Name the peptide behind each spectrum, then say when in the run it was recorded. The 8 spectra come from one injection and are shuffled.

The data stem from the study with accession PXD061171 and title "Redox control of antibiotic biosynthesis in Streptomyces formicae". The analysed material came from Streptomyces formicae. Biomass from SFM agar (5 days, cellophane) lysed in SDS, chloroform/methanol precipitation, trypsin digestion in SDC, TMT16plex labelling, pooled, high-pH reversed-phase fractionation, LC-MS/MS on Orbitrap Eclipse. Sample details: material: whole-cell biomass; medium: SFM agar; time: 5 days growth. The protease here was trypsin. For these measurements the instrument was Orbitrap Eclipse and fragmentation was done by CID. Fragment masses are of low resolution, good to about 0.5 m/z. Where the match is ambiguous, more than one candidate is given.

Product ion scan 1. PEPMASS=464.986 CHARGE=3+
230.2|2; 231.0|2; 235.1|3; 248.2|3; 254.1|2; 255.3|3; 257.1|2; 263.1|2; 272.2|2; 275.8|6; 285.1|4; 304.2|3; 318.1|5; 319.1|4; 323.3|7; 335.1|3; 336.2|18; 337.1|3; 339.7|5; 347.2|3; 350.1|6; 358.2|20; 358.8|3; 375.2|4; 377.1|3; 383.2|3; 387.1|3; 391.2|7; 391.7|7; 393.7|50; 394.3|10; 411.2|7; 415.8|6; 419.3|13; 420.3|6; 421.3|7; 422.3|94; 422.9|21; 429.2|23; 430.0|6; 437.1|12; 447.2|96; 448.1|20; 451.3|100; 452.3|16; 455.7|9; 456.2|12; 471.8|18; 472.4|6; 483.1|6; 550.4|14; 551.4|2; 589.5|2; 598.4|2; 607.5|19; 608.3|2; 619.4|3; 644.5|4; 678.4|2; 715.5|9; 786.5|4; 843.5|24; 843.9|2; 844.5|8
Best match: [TMTpro]-LLLAAGVK[TMTpro]
Conf.: near certain, 99%
Fragment assignments:
358.2 → b4++
393.7 → b5++
422.3 → b6++
451.3 → y1+
452.3 → y1+ isotope
471.8 → b7++
550.4 → y2+
551.4 → y2+ isotope
607.5 → y3+
608.3 → y3+ isotope
644.5 → b3+
678.4 → y4+
715.5 → b4+
786.5 → b5+
843.5 → b6+
Elution time: 85.9 minutes

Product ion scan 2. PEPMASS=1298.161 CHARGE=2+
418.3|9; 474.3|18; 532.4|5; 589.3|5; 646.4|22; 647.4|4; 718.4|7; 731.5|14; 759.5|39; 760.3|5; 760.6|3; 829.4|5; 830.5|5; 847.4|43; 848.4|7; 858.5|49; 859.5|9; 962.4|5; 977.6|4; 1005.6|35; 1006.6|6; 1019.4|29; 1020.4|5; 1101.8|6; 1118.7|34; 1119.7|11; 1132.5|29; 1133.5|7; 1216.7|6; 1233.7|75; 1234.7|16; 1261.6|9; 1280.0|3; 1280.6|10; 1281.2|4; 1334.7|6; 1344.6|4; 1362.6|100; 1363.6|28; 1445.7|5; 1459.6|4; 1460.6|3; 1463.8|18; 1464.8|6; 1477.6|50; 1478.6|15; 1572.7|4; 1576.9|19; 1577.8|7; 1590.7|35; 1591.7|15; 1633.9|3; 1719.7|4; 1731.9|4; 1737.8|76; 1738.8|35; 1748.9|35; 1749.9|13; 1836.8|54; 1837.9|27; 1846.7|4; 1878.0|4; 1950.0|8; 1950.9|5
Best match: [TMTpro]-INNIVFLDTELGDEEDVAER
Conf.: near certain, 99%
Fragment assignments:
418.3 → b1+
474.3 → y4+
532.4 → b2+
589.3 → y5+
646.4 → b3+
647.4 → b3+ isotope
718.4 → y6+
731.5 → a4+
759.5 → b4+
829.4 → y7-H2O+
847.4 → y7+
848.4 → y7+ isotope
858.5 → b5+
859.5 → b5+ isotope
962.4 → y8+
977.6 → a6+
1005.6 → b6+
1006.6 → b6+ isotope
1019.4 → y9+
1020.4 → y9+ isotope
1101.8 → b7-NH3+
1118.7 → b7+
1119.7 → b7+ isotope
1132.5 → y10+
1133.5 → y10+ isotope
1216.7 → b8-NH3+
1233.7 → b8+
1234.7 → b8+ isotope
1261.6 → y11+
1334.7 → b9+
1344.6 → y12-H2O+
1362.6 → y12+
1363.6 → y12+ isotope
1445.7 → b10-H2O+
1459.6 → y13-H2O+
1463.8 → b10+
1464.8 → b10+ isotope
1477.6 → y13+
1478.6 → y13+ isotope
1572.7 → y14-H2O+
1576.9 → b11+
1577.8 → b11+ isotope
1590.7 → y14+
1591.7 → y14+ isotope
1633.9 → b12+
1719.7 → y15-H2O+
1731.9 → b13-NH3+
1737.8 → y15+
1738.8 → y15+ isotope
1748.9 → b13+
1749.9 → b13+ isotope
1836.8 → y16+
1837.9 → y16+ isotope
1878.0 → b14+
1950.0 → y17+
1950.9 → y17+ isotope
Elution time: 94.7 minutes

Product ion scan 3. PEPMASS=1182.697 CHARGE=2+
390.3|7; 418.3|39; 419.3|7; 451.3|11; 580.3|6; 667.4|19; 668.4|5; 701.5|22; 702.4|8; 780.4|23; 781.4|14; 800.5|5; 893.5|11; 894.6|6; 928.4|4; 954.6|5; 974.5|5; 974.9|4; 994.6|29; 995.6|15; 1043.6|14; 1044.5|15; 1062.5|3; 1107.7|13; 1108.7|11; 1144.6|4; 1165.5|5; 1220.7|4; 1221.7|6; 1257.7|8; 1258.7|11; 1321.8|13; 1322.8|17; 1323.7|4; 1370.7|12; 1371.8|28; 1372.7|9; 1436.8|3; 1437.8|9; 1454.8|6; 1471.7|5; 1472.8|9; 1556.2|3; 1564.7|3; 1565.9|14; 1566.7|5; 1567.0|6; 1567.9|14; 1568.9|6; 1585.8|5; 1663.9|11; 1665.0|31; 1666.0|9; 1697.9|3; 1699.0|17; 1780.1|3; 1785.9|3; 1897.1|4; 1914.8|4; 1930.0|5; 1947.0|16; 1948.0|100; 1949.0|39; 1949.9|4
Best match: [TMTpro]-IPADVQDTLITILSEK[TMTpro]
Conf.: near certain, 99%
Fragment assignments:
390.3 → a1+
418.3 → b1+
419.3 → b1+ isotope
451.3 → y1+
580.3 → y2+
667.4 → y3+
668.4 → y3+ isotope
701.5 → b4+
702.4 → b4+ isotope
780.4 → y4+
781.4 → y4+ isotope
800.5 → b5+
893.5 → y5+
894.6 → y5+ isotope
928.4 → b6+
994.6 → y6+
995.6 → y6+ isotope
1043.6 → b7+
1107.7 → y7+
1108.7 → y7+ isotope
1144.6 → b8+
1220.7 → y8+
1257.7 → b9+
1321.8 → y9+
1370.7 → b10+
1436.8 → y10+
1454.8 → b11-NH3+
1471.7 → b11+
1567.9 → b12-NH3+
1568.9 → b12-NH3+ isotope
1663.9 → y12+
1697.9 → b13+
1897.1 → b15-NH3+
1930.0 → y15-NH3+
1947.0 → y15+
Elution time: 111.7 minutes

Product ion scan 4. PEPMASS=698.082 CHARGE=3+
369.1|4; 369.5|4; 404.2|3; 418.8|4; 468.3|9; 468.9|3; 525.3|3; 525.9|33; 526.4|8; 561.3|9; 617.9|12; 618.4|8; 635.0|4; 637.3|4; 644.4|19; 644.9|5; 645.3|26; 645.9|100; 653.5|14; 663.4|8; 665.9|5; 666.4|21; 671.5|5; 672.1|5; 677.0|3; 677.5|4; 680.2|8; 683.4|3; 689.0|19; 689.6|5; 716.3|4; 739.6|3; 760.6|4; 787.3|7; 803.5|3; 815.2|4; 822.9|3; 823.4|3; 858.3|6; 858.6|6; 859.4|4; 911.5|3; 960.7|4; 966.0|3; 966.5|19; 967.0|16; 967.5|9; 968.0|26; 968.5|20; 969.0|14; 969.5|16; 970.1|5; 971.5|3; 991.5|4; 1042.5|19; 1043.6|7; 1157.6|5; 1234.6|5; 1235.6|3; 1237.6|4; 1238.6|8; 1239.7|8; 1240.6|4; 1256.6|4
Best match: [TMTpro]-K[TMTpro]VVDAIAATQTNPR
Conf.: near certain, 98%
Fragment assignments:
468.3 → b3++
525.9 → b4++
561.3 → b5++
617.9 → b6++
644.4 → b7-H2O++
653.5 → b7++
680.2 → b8-H2O++
689.0 → b8++
716.3 → y6+
739.6 → b9++
787.3 → y7+
803.5 → b10++
858.6 → y8+
971.5 → y9+
1042.5 → y10+
1043.6 → y10+ isotope
1157.6 → y11+
1238.6 → y12-H2O+
1239.7 → y12-H2O+ isotope
1256.6 → y12+
Elution time: 62.0 minutes

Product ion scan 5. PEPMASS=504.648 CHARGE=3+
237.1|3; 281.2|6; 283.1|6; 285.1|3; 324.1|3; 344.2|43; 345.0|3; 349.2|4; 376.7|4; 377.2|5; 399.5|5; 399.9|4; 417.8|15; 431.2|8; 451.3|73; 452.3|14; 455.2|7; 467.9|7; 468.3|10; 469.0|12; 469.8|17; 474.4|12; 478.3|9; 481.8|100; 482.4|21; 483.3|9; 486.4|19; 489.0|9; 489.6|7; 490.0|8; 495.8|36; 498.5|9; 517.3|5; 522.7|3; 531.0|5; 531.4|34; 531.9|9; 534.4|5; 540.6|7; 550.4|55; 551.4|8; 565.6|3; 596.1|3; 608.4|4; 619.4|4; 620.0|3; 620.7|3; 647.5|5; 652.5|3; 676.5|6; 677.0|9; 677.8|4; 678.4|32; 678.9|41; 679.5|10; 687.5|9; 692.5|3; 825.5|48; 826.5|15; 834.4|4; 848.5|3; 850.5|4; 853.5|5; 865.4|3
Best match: [TMTpro]-YPLFHVK[TMTpro]
Conf.: near certain, 99%
Fragment assignments:
344.2 → y3++
417.8 → y4++
451.3 → y1+
452.3 → y1+ isotope
468.3 → b1+
474.4 → y5++
481.8 → b5++
531.4 → b6++
550.4 → y2+
551.4 → y2+ isotope
678.4 → b3+
687.5 → y3+
825.5 → b4+
826.5 → b4+ isotope
Elution time: 75.4 minutes

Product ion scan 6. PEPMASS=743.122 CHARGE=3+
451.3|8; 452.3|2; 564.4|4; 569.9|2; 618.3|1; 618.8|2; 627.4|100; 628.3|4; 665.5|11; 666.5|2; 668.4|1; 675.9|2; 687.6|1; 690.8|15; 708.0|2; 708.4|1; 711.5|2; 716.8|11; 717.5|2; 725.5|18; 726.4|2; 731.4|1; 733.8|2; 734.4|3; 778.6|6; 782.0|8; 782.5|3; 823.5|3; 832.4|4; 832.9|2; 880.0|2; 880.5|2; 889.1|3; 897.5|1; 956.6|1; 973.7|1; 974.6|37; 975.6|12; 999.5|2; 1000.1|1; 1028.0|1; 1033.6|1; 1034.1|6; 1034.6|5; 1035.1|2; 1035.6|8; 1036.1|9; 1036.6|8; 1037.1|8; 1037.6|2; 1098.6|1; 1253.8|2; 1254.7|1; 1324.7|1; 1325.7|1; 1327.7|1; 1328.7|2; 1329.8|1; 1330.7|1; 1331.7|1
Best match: [TMTpro]-EK[TMTpro]TGNDPVITLK[TMTpro]
Conf.: near certain, 99%
Fragment assignments:
451.3 → y1+
452.3 → y1+ isotope
564.4 → y2+
569.9 → b5++
627.4 → b6++
665.5 → y3+
666.5 → y3+ isotope
675.9 → b7++
716.8 → b8-H2O++ or b8-NH3++
725.5 → b8++
778.6 → y4+
782.0 → b9++
823.5 → b10-H2O++
832.4 → b10++
974.6 → y6+
975.6 → y6+ isotope
1253.8 → b6+
1254.7 → b6+ isotope
Elution time: 65.9 minutes

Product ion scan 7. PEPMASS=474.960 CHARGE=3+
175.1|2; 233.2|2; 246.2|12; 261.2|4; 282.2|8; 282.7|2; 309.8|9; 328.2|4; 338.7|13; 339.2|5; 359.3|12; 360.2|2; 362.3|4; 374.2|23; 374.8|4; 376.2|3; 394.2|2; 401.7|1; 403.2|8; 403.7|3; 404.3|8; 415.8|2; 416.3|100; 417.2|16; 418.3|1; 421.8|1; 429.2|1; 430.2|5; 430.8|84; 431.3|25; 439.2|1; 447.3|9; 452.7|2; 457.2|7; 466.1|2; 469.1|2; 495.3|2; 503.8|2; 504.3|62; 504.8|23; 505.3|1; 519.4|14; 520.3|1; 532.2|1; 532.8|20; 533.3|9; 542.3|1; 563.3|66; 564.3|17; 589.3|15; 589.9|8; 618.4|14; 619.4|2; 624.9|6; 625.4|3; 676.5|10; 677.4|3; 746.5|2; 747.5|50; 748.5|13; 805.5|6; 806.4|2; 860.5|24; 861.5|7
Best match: [TMTpro]-TLVELFGLAR
Conf.: near certain, 99%
Fragment assignments:
175.1 → y1+
246.2 → y2+
282.2 → y5++
309.8 → b3++
338.7 → y6++
359.3 → y3+
360.2 → y3+ isotope
374.2 → b4++
403.2 → y7++
416.3 → y4+
417.2 → y4+ isotope
430.8 → b5++
452.7 → y8++
495.3 → b6-H2O++
504.3 → b6++
519.4 → b2+
520.3 → b2+ isotope
532.8 → b7++
563.3 → y5+
564.3 → y5+ isotope
589.3 → b8++
618.4 → b3+
619.4 → b3+ isotope
624.9 → b9++
676.5 → y6+
677.4 → y6+ isotope
747.5 → b4+
748.5 → b4+ isotope
805.5 → y7+
806.4 → y7+ isotope
860.5 → b5+
861.5 → b5+ isotope
Elution time: 100.3 minutes

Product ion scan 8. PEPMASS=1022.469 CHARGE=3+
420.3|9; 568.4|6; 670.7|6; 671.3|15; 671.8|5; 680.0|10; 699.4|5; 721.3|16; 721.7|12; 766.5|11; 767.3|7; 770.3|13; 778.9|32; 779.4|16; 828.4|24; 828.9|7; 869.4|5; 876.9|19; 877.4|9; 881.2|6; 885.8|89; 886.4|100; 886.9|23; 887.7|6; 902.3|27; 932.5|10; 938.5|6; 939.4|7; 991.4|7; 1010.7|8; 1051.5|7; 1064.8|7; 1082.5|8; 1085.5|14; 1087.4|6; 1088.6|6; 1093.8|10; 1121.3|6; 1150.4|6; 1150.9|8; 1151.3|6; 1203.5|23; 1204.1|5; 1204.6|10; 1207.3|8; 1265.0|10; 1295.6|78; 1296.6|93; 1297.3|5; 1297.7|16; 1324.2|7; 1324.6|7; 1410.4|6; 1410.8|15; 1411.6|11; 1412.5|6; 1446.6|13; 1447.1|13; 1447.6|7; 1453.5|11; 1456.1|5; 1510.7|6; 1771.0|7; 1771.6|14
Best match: [TMTpro]-DFGYDVSDHTDVDPLFGDLDTFDR
Conf.: near certain, 99%
Fragment assignments:
420.3 → b1+
671.3 → b9++
721.3 → b10++
766.5 → y6+
767.3 → y6+ isotope
778.9 → b11++
828.4 → b12++
876.9 → b13-H2O++ or y23-H2O+++
886.4 → b13++
902.3 → b5+
938.5 → y8+
1064.8 → b16++
1082.5 → y19++
1085.5 → y9+
1088.6 → b7+
1150.9 → b18++
1203.5 → b8+
1207.3 → b19++
1265.0 → b20++
1295.6 → y11+
1410.8 → y12+
1411.6 → y12+ isotope
1446.6 → b23++
1771.0 → b13+
Elution time: 94.5 minutes